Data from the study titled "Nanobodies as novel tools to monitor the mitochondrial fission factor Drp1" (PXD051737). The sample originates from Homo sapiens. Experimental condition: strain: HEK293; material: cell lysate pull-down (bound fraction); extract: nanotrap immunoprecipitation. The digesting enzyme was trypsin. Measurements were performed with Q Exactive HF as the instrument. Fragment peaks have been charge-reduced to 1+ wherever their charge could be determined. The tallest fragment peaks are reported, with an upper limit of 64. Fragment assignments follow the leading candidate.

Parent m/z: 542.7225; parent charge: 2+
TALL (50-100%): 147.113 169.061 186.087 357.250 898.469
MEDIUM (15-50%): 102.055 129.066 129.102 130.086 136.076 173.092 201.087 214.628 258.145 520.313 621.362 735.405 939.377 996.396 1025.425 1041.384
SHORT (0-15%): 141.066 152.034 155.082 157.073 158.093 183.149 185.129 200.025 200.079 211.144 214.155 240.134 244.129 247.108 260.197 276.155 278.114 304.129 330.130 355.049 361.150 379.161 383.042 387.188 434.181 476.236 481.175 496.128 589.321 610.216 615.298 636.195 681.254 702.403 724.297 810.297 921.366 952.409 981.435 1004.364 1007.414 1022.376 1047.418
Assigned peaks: immonium E 102.055, y1-H2O 129.102, y1-NH3 130.086, y1 147.113, a2 173.092, b2 201.087, y2-H2O 258.145, y2 276.155, int AEE 330.130, a3 355.049, b3 383.042, y3-H2O 387.188, y4 476.236, b4 496.128, y5 589.321, y6 702.403
Sequence: AEELLAEEK with an iron(III) ion in place of three protons (+52.911 Da) (unlocalised)
Conf.: 90%
Source protein: Dynamin-1-like protein (DNM1L, O00429) | Residues: 598-606 | Observed mass: 1083.430 Da